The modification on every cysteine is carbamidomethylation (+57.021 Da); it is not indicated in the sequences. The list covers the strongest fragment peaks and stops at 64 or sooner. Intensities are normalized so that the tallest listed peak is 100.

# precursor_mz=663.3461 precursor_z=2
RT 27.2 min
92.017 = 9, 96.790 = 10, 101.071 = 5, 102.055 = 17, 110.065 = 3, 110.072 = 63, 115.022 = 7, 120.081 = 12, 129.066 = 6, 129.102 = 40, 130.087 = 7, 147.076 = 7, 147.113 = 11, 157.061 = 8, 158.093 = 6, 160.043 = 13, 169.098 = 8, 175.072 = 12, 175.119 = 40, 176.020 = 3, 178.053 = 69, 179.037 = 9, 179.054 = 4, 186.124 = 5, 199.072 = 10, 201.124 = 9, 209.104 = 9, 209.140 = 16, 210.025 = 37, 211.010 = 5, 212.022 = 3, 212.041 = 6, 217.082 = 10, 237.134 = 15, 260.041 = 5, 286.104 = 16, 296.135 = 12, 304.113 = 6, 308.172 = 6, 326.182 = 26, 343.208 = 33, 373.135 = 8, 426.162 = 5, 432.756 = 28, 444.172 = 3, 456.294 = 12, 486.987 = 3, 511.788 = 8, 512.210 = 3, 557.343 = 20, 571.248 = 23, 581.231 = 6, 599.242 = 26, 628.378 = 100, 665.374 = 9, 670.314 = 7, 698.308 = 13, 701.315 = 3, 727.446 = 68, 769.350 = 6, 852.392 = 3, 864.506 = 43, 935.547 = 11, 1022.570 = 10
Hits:
- SSESAHVATLPAR [99%]
Theoretical neutral mass: 1324.6735 Da
Mass error: +3.1 ppm
Explained intensity: 70%
Cleavages seen: 10 of 12
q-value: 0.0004
Precursor neutral mass: 1324.678 Da
Order taken from the database: P11-A12
Identified fragments:
mz,ion
175.119,y1
343.208,y3
456.294,y4
557.343,y5
628.378,y6
727.446,y7
864.506,y8
432.756,y8^2+
935.547,y9
1022.570,y10
511.788,y10^2+
175.072,b2
304.113,b3
599.242,b6
698.308,b7
769.350,b8
158.093,y1-17
326.182,y3-17
157.061,b2-18
286.104,b3-18
373.135,b4-18
444.172,b5-18
581.231,b6-18
852.392,b9-18
147.076,a2
571.248,a6
670.314,a7
169.098,internal-PA
199.072,internal-SE-18
209.104,internal-AH
209.140,internal-HV-28
217.082,internal-SE
237.134,internal-HV
296.135,internal-SAH
308.172,internal-AHV
102.055,immonium E
110.072,immonium H

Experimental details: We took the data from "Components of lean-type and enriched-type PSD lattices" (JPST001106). The study purifies postsynaptic density lattices from rat forebrain synaptic plasma membranes using different octylglucoside detergent concentrations, giving enriched-type and lean-type preparations. Shotgun proteomics of detergent-soluble and insoluble fractions identifies a minimum essential cytoskeleton, tubulin-based, and associated non-essential proteins. The sample: organism: Rattus norvegicus. The protein sample was treated with trypsin for digestion. The mass spectrometer used was Q Exactive, with HCD as the fragmentation method.